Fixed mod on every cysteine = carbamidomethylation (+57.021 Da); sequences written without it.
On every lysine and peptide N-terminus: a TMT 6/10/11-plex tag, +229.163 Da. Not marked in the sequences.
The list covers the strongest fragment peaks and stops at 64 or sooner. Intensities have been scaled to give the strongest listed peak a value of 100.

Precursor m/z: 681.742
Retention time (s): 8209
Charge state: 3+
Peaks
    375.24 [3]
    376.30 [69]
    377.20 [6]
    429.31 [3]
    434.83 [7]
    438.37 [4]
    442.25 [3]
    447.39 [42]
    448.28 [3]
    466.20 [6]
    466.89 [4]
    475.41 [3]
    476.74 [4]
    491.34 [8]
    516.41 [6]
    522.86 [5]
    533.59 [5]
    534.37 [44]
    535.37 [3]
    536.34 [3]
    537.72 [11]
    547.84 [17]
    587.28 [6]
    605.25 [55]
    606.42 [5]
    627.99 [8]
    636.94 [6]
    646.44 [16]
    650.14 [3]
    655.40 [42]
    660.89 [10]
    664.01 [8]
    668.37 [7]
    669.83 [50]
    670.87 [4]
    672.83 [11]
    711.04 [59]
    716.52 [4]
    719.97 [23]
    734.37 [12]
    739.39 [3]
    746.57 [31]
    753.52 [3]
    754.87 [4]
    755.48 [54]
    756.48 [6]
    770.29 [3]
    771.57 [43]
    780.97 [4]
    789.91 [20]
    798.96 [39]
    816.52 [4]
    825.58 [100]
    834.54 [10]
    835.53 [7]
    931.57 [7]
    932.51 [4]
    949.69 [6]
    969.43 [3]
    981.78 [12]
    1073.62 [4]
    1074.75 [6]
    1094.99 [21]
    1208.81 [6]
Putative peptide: VLESLPLLNTEASAK [99%]
Calculated monoisotopic mass: 2042.2029 Da | Explained intensity: 79% | Bond coverage: 10 of 14 | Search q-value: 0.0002 | Protein: FPL domain-containing protein (PAPYR_1333, A0ABQ8UUV5) | Organism: Paratrimastix pyriformis | Observed mass: 2042.204 Da
Fragment ions: 376.30 y1, 377.20 y1 13C, 429.31 y2-H2O, 442.25 b2, 447.39 y2, 448.28 y2 13C, 475.41 y7++, 491.34 b7++, 516.41 y3-H2O, 534.37 y3, 535.37 y3 13C, 547.84 b8++, 605.25 y4 or b9++, 627.99 y10-H2O++, 636.94 y10++, 646.44 b10-H2O++, 655.40 b10++, 711.04 b11-H2O++, 716.52 y5-H2O, 719.97 b11++, 734.37 y5, 746.57 b12-H2O++, 753.52 b5-H2O, 755.48 b12++, 771.57 b5, 789.91 b13-H2O++, 798.96 b13++, 825.58 b14-H2O++, 834.54 b14++, 949.69 y7, 981.78 b7, 1094.99 b8, 1208.81 b9

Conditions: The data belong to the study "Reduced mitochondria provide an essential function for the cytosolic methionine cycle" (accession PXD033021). The sample was obtained from Paratrimastix pyriformis. Sample conditions: material: cells; tmt channels: differential centrifugation subcellular fractions (LOPIT). Protease for the digest: trypsin. Fragment spectra were generated by CID and measured on Orbitrap Fusion. Fragment m/z values are accurate only to about 0.5.